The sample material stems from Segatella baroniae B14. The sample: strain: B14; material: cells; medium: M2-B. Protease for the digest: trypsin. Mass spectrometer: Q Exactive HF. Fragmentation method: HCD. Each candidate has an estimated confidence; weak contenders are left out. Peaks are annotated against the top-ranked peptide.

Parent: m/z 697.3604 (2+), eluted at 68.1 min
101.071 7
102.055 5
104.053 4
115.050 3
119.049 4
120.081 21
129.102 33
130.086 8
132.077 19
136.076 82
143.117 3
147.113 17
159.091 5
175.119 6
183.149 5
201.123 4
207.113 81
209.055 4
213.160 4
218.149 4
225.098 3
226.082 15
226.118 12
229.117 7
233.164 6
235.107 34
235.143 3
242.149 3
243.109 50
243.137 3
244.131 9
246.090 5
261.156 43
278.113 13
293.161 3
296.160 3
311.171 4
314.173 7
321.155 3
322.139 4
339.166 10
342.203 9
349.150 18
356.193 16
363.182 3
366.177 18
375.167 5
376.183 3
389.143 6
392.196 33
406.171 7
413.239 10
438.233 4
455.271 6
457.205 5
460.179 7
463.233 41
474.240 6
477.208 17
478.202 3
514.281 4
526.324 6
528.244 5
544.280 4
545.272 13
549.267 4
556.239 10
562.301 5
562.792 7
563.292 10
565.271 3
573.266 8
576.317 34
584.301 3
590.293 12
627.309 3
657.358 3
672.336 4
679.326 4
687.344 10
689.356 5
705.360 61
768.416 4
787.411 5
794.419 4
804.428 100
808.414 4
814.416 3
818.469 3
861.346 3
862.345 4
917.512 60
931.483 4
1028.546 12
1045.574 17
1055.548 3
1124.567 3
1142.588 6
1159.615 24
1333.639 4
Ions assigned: y1 (147.113), y2 (261.156), y3 (392.196), y4 (463.233), y5 (576.317), y6 (705.360), y7 (804.428), y8 (917.512), y9 (1045.574), y10 (1159.615), b2 (235.107), b3 (349.150), b4 (477.208), b5 (590.293), b6 (689.356), b8 (931.483), y1-H2O (129.102), y1-NH3 (130.086), y2-NH3 (244.131), y3-NH3 (375.167), y6-H2O (687.344), y9-NH3 (1028.546), y9-H2O++ (514.281), y10-NH3 (1142.588), b4-NH3 (460.179), b5-NH3 (573.266), b6-NH3 (672.336), a2 (207.113), a3 (321.155), a5 (562.301), internal VE-CO (201.123), internal LV (213.160), internal VE (229.117), internal QL (242.149), internal NQ (243.109), internal MN (246.090), internal YN (278.113), internal ELA-H2O (296.160), internal ELA (314.173), internal LVE (342.203), internal NQL (356.193), internal YNQ (406.171), internal VELA (413.239), immonium Q (101.071), immonium E (102.055), immonium M (104.053), immonium Y (136.076)
Candidate: AYNQLVELAMNK
Assignment confidence: high
Modifications: none | Theoretical neutral mass: 1392.7071 Da | Explained intensity: 75% | Cleavages seen: 10 of 11 | From protein: Putative tetratricopeptide repeat domain protein (PBR_1916, D8DZ11) | Precursor neutral mass: 1392.706 Da